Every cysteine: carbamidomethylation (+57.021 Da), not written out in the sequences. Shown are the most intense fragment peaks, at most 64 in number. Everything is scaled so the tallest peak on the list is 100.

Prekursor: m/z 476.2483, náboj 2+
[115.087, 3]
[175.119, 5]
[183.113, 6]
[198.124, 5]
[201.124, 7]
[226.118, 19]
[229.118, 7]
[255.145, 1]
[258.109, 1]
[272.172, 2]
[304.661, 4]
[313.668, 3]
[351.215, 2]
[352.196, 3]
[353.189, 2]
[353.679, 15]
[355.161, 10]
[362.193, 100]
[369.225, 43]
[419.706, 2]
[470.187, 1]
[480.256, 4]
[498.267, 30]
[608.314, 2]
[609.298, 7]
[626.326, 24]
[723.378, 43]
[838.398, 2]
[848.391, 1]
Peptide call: LDPQEPPR [99%]
Elemental formula: C41H66N12O14; Monoisotopic mass: 950.4821 Da; Error: -0.1 ppm; Intensity explained: 97%; Bond coverage: 7 of 7; Organism: Homo sapiens; Measured neutral mass: 950.482 Da
Fragment annotation: 175.12: y1, 198.12: internal PQ-CO, 201.12: a2, 226.12: internal PQ, 229.12: b2, 255.15: y2-NH3, 258.11: internal QE, 272.17: y2, 304.66: y5-H2O++, 313.67: y5++, 351.22: y3-H2O, 352.20: y3-NH3, 353.19: y6-H2O++, 353.68: y6-NH3++, 355.16: internal PQE, 362.19: y6++, 369.23: y3, 419.71: y7++, 470.19: internal DPQE, 480.26: y4-H2O, 498.27: y4, 608.31: y5-H2O, 609.30: y5-NH3, 626.33: y5, 723.38: y6, 838.40: y7

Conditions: The sample originates from Homo sapiens. Fragmentation was done with HCD.